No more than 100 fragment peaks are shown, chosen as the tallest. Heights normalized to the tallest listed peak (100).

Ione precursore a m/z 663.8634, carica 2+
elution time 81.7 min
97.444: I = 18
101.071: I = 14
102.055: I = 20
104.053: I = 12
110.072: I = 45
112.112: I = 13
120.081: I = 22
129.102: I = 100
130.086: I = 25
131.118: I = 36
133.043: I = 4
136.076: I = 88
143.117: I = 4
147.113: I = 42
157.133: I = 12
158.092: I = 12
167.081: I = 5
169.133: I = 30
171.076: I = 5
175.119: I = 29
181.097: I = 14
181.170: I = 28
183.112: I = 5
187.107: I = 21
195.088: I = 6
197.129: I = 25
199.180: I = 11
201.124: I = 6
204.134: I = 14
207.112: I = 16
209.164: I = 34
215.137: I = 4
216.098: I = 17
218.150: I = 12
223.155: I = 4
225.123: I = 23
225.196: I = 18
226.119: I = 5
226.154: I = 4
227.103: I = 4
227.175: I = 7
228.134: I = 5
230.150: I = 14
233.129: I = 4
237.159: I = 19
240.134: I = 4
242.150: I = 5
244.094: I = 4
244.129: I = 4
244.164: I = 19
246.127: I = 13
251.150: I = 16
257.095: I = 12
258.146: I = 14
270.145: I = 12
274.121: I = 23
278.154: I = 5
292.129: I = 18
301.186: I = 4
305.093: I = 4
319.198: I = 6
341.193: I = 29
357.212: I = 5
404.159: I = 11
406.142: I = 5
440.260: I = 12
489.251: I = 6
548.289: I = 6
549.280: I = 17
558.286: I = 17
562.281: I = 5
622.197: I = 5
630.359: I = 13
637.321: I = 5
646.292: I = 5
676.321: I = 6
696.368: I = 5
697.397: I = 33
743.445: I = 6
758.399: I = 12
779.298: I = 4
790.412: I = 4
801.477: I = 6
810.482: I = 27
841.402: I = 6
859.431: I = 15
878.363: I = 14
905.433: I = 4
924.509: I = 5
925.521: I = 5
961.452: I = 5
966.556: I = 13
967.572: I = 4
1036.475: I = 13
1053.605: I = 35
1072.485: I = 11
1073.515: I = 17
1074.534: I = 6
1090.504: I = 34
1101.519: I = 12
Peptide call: LC(cam)SGVLGTVVHGK
Assignment confidence: 99%
Modifications: carbamidomethylation on C2
Elemental formula: C57H99N17O17S
Mass error: -0.2 ppm
Cleavages seen: 7 of 12
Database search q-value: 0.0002
Neutral mass: 1325.712 Da
Residues the ladder does not order: L1-C2, S3-V5, G7-V9
What each peak is: 110.072 (H immonium) | 129.102 (y1-H2O) | 130.086 (y1-NH3) | 133.043 (C(cam) immonium) | 147.113 (y1) | 187.107 (y2-NH3) | 204.134 (y2) | 226.119 (internal SGV-H2O) | 240.134 (internal GTV-H2O) | 244.129 (internal SGV) | 246.127 (a2) | 258.146 (internal GTV) | 274.121 (b2) | 305.093 (internal C(cam)SG) | 341.193 (y3) | 357.212 (internal SGVL) | 404.159 (internal C(cam)SGV) | 440.260 (y4) | 697.397 (y7) | 810.482 (y8) | 1053.605 (y11)

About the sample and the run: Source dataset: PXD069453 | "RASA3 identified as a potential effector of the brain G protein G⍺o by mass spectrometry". The sample material stems from Mus musculus. Digestion of the proteins employed trypsin. Tandem mass spectra were obtained on Q Exactive Plus by means of HCD fragmentation.